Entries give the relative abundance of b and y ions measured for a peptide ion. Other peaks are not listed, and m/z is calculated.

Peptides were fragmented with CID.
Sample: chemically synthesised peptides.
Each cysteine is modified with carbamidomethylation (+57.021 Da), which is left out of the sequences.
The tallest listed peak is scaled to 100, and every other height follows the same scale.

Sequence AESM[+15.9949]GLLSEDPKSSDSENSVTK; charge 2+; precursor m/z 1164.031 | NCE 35
548.304	1	y5
605.260	3	b6
718.344	6	b7
764.378	9	y7
805.376	2	b8
861.905	2	y16(2+)
918.447	2	y17(2+)
934.419	4	b9
946.958	2	y18(2+)
966.437	2	y9
990.921	1	b19(2+)
1020.476	1	y19(2+)
1049.446	38	b10
1053.469	7	y10
1063.992	7	y20(2+)
1090.979	1	b21(2+)
1128.513	1	y21(2+)
1146.498	8	b11
1274.593	1	b12
1278.617	100	y12
1393.644	5	y13
1522.687	2	y14
1563.684	5	b15
1609.719	8	y15
1722.803	4	y16

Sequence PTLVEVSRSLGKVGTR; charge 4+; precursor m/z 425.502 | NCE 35
175.119	1	y1
187.455	4	y5(3+)
199.108	6	b2
216.632	7	y4(2+)
309.190	2	y6(2+)
312.192	2	b3
333.188	24	y3
387.235	19	y11(3+)
409.248	2	y8(2+)
411.260	5	b4
430.249	2	y12(3+)
432.257	12	y4
441.756	2	b8(2+)
456.273	7	b13(3+)
463.272	34	y13(3+)
485.272	3	b9(2+)
500.967	100	y14(3+)
530.815	8	y10(2+)
534.649	82	y15(3+)
540.303	3	b5
541.814	2	b10(2+)
560.352	1	y5
570.325	2	b11(2+)
580.349	12	y11(2+)
617.373	3	y6
634.372	9	b12(2+)
644.870	22	y12(2+)
694.404	16	y13(2+)

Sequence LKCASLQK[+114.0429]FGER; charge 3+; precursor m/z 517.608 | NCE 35
175.119	8	y1
181.095	1	y3(2+)
242.186	11	b2
254.629	2	y4(2+)
304.162	4	y2
337.189	3	b6(2+)
361.183	37	y3
375.698	26	y5(2+)
401.218	9	b7(2+)
402.217	9	b3
439.728	10	y6(2+)
473.254	27	b4
496.270	61	y7(2+)
508.251	100	y4
522.287	8	b8(2+)
539.786	15	y8(2+)
560.286	7	b5
575.304	9	y9(2+)
595.821	21	b9(2+)
624.332	5	b10(2+)
655.320	98	y10(2+)
673.370	14	b6
688.853	8	b11(2+)
719.367	26	y11(2+)
750.389	29	y5
801.429	9	b7
878.448	5	y6
991.532	1	y7
1078.564	2	y8

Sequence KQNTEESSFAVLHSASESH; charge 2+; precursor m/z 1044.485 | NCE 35
372.151	2	y3
459.183	11	y4
472.251	2	b4
483.736	2	y9(2+)
530.221	10	y5
601.294	6	b5
617.253	46	y6
636.304	2	y12(2+)
730.337	16	b6
736.362	20	b13(2+)
744.342	2	y14(2+)
754.311	77	y7
779.878	3	b14(2+)
808.863	1	y15(2+)
815.397	6	b15(2+)
817.369	7	b7
859.387	9	y16(2+)
867.396	100	y8
904.401	9	b8
916.408	19	y17(2+)
923.434	24	b17(2+)
966.464	80	y9
980.438	81	y18(2+)
1037.501	4	y10
1051.469	5	b9

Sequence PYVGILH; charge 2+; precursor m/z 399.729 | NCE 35
156.077	23	y1
261.123	50	b2
269.161	11	y2
360.192	18	b3
382.245	8	y3
417.213	2	b4
439.266	42	y4
530.297	10	b5
538.335	100	y5
643.381	14	b6
701.398	18	y6

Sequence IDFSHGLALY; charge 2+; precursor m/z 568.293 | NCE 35
182.081	29	y1
229.118	5	b2
295.165	19	y2
366.202	10	y3
421.214	8	b8(2+)
454.237	5	y8(2+)
477.756	44	b9(2+)
511.751	1	y9(2+)
536.308	4	y5
600.278	2	b5
673.367	1	y6
760.399	3	y7
770.383	29	b7
841.420	56	b8
907.467	9	y8
954.504	100	b9
1022.494	2	y9

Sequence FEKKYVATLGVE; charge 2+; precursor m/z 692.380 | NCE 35
247.129	5	y2
277.118	8	b2
304.150	4	y3
398.224	1	b6(2+)
405.213	3	b3
417.234	10	y4
433.742	2	b7(2+)
484.266	5	b8(2+)
490.277	1	y9(2+)
518.282	11	y5
533.308	13	b4
540.808	22	b9(2+)
554.324	37	y10(2+)
569.319	24	b10(2+)
589.319	11	y6
618.845	100	y11(2+)
696.372	3	b5
795.440	39	b6
851.451	5	y8
866.477	30	b7
967.525	21	b8
979.546	10	y9
1080.609	23	b9
1107.641	7	y10
1137.630	11	b10
1236.699	3	b11

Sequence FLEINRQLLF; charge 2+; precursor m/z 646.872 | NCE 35
261.160	5	b2
279.170	13	y2
390.202	6	b3
392.254	1	y3
451.248	4	b7(2+)
452.274	1	y7(2+)
503.286	4	b4
507.790	53	b8(2+)
516.795	3	y8(2+)
520.313	3	y4
564.332	100	b9(2+)
573.338	5	y9(2+)
617.329	2	b5
676.414	3	y5
773.430	6	b6
790.457	8	y6
901.489	7	b7
903.541	6	y7
1014.573	38	b8
1032.584	8	y8
1127.657	7	b9

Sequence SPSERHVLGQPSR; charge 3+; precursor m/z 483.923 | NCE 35
175.119	5	y1
180.106	2	y3(2+)
185.092	14	b2
244.135	1	y4(2+)
262.151	2	y2
272.124	3	b3
329.188	4	y6(2+)
347.667	30	b6(2+)
359.204	42	y3
378.722	5	y7(2+)
397.201	95	b7(2+)
401.167	5	b4
447.251	7	y8(2+)
453.743	96	b8(2+)
487.262	1	y4
525.302	29	y9(2+)
544.284	100	y5
546.283	35	b10(2+)
557.268	3	b5
589.823	11	y10(2+)
594.810	1	b11(2+)
633.339	72	y11(2+)
638.326	11	b12(2+)
657.368	94	y6
681.865	7	y12(2+)
694.327	44	b6
756.436	7	y7
793.395	12	b7
963.501	2	b9

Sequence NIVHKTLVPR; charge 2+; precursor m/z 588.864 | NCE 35
175.119	9	y1
228.134	13	b2
272.172	23	y2
296.682	2	b5(2+)
327.203	15	b3
347.206	2	b6(2+)
357.237	4	y6(2+)
371.240	16	y3
425.767	64	y7(2+)
453.282	2	b8(2+)
464.262	25	b4
475.301	70	y8(2+)
484.324	18	y4
501.808	2	b9(2+)
531.843	21	y9(2+)
585.372	5	y5
592.357	1	b5
693.404	5	b6
713.467	67	y6
806.488	8	b7
850.526	100	y7
905.557	20	b8
949.594	32	y8
1002.609	13	b9

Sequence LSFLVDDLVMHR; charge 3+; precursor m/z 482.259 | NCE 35
201.123	11	b2
312.178	2	y2
328.189	3	y5(2+)
348.192	3	b3
385.703	4	y6(2+)
443.218	13	y3
461.276	3	b4
492.750	19	y8(2+)
542.287	3	y4
549.292	20	y9(2+)
622.826	100	y10(2+)
666.342	64	y11(2+)
790.398	1	b7
885.425	2	y7

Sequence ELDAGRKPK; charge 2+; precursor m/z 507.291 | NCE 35
244.166	43	y2
328.714	100	y6(2+)
386.227	57	y7(2+)
429.198	57	b4
434.238	71	b8(2+)
486.219	43	b5
528.362	29	y4
585.383	29	y5
656.420	71	y6
770.416	71	b7
771.447	100	y7